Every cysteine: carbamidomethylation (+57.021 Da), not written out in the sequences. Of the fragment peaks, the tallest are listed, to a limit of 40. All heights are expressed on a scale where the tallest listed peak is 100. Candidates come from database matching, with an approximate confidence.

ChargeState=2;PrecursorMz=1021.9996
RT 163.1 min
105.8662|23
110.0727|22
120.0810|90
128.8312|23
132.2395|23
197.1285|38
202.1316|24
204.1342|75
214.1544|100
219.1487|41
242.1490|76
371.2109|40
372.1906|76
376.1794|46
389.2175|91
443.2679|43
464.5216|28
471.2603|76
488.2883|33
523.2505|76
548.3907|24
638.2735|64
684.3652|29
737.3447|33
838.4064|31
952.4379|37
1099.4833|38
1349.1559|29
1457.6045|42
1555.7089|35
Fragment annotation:
- 204.1342: y2 +GK
- 376.1794: y4 +GD
- 523.2505: y5 +F
- 638.2735: y6 +D
- 737.3447: y7 +V
- 838.4064: y8 +T
- 952.4379: y9 +N
- 1555.7089: y14
- 242.1490: b2 +QL
- 389.2175: b3 +F
- 488.2883: b4 +V
- 371.2109: b3-H2O
- 372.1906: b3-NH3
- 471.2603: b4-NH3
- 684.3652: b6-H2O
- 214.1544: a2
- 120.0810: immonium F
Candidates:
  QLFVVDNQFNTVDFGDGK (0.99)
Elemental formula: C92H135N23O30; Calculated monoisotopic mass: 2041.9745 Da; Precursor error: +5.0 ppm; Explained intensity: 72%; Bonds covered: 10 of 17; Neutral mass: 2041.985 Da; Order taken from the database: Q1-L2, V5-F9, G15-D16, G17-K18

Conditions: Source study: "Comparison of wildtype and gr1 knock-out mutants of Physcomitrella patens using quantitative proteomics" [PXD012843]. The sample material stems from Physcomitrium patens. Conditions of this sample: material: protonema; treatment: low light; mixed genotypes: wild type background (plastid roGFP2 sensor line) and gr1 knockout. Cleaved with trypsin. Spectra were acquired by HCD fragmentation; the instrument was Q Exactive.